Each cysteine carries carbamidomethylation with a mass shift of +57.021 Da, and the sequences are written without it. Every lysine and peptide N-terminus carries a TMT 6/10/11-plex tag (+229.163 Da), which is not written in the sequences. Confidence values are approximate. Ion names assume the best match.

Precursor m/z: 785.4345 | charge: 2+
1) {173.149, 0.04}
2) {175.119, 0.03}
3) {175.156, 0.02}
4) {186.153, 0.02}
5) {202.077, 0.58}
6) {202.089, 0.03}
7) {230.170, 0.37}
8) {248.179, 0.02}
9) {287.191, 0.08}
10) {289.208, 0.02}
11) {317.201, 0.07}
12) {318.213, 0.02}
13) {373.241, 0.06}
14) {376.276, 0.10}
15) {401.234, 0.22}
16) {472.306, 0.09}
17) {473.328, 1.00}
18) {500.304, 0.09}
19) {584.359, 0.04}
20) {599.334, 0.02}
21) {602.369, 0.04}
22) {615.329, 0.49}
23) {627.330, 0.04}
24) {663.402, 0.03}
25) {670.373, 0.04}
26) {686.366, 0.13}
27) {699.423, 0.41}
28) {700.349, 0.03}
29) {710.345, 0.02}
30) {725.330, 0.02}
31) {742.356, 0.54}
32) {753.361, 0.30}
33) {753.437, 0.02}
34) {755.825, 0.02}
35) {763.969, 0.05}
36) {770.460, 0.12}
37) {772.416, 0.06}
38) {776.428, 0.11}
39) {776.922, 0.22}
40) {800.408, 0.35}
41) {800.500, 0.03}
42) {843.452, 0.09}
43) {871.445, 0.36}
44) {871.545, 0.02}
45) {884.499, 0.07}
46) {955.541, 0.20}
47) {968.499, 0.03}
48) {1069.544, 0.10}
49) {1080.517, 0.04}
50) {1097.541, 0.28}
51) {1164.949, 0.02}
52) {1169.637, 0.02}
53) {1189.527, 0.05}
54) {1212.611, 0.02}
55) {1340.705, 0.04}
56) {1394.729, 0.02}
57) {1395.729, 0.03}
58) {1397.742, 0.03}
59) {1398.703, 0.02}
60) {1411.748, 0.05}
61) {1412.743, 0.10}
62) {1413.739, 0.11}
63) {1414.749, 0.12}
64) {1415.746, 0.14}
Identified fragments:
  230.17 whole tag
  287.19 b1
  373.24 a2
  376.28 y1
  401.23 b2
  472.31 a3
  473.33 y2
  500.30 b3
  584.36 y3-18
  602.37 y3
  615.33 b4
  686.37 b5
  699.42 y4
  753.44 y5-17
  770.46 y5
  772.42 a6
  776.43 prec-18^2+
  776.92 prec-17^2+
  800.41 b6
  843.45 a7
  871.45 b7
  884.50 y6
  955.54 y7
  968.50 b8
  1069.54 a9
  1080.52 b9-17
  1097.54 b9
  1169.64 y9
Rank 1: GNVDANAPEPK (0.99)
Mods: only the fixed ones | Chemical formula: C62[13C]8H114N16[15N]2O22 | Theoretical neutral mass: 1568.8564 Da | Explained intensity: 65% | Bond coverage: 10 of 10 | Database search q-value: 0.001 | Residues whose order the peaks leave open: none

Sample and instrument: Source species: Chryseobacterium sp. P567. Experimental condition: strain: WX1; material: cells; time: 24 h; medium: doxycycline degradation medium. Proteolysis: trypsin. Spectra were acquired by HCD fragmentation; the instrument was Orbitrap Exploris 480.